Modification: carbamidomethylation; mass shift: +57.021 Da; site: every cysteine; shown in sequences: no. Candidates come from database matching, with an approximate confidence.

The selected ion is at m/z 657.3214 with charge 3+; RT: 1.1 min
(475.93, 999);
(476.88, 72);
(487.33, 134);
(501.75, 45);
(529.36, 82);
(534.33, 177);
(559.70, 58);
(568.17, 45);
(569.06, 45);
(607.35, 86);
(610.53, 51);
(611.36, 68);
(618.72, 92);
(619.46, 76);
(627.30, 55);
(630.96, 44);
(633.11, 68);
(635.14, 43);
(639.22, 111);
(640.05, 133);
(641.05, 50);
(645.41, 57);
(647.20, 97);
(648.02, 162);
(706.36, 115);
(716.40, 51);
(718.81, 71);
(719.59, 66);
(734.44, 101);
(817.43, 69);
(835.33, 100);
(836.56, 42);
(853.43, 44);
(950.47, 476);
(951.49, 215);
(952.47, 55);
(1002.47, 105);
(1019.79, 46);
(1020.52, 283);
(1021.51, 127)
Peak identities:
ion	m/z
y8 2+	475.93
b5	534.33
y5	607.35
y11 2+	618.72
y6	706.36
b7-H2O	716.40
y13 2+	718.81
b7	734.44
b8-H2O	817.43
b8 or y7-H2O	835.33
y7	853.43
y8	950.47
y8 isotope	951.49
b10-H2O	1002.47
b10	1020.52
b10 isotope	1021.51
Best hit: FTGEVSLTGQPFVM[Oxidation]EPSK
Reliability: 0.50
Also possible: FTGEVSLTGQPFVM[Oxidation]DPTK - 0.35
Neutral mass: 1968.942 Da

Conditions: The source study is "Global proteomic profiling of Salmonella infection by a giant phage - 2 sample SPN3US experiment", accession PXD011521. Protein digestion was performed with trypsin. Source instrument: LTQ Orbitrap Velos. Expect fragment mass errors of up to 0.5 m/z.